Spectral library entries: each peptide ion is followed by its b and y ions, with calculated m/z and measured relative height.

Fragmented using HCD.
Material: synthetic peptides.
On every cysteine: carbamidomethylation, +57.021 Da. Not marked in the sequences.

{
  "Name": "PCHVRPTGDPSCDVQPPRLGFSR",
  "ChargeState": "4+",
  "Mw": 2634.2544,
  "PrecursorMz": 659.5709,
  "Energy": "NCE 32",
  "m_z": [175.119,258.091,262.151,325.663,395.150,465.269,466.241,510.738,539.272,578.833,602.780,630.304,636.346,650.319,714.688,716.362,747.372,747.711,759.878,793.398,808.404,846.741,848.420,1020.468],
  "I": [32,28,6,8,7,13,7,56,31,49,8,5,17,27,17,30,11,34,23,85,100,39,16,16],
  "ann": ["y1","b2","y2","b5²⁺","b3","y8²⁺","y4","b9²⁺","y14³⁺","y10²⁺","b11²⁺","y17³⁺","y11²⁺","b5","y19³⁺","y12²⁺","b6","y20³⁺","y13²⁺","y21³⁺","y14²⁺","y22³⁺","b7","b9"]
}

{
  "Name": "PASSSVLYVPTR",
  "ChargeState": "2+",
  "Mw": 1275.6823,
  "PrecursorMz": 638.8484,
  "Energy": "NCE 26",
  "m_z": [169.097,175.119,256.129,276.167,343.161,373.219,430.193,472.288,529.262,554.803,635.351,642.346,748.435,805.409,847.504,904.477,934.536,1021.568,1108.600,1179.637],
  "I": [54,4,30,1,21,67,17,39,23,1,84,21,100,11,43,13,38,31,88,32],
  "ann": ["b2","y1","b3","y2","b4","y3","b5","y4","b6","y10²⁺","y5","b7","y6","b8","y7","b9","y8","y9","y10","y11"]
}

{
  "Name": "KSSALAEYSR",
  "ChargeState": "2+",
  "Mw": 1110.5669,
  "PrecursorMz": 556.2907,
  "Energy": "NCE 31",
  "m_z": [175.119,216.134,262.151,303.166,374.203,425.214,487.287,554.257,558.325,625.294,687.367,738.378,809.415,850.430,896.447,937.463,983.479],
  "I": [5,9,2,2,4,11,5,12,3,39,2,26,18,1,62,3,100],
  "ann": ["y1","b2","y2","b3","b4","y3","b5","y4","b6","y5","b7","y6","y7","b8","y8","b9","y9"]
}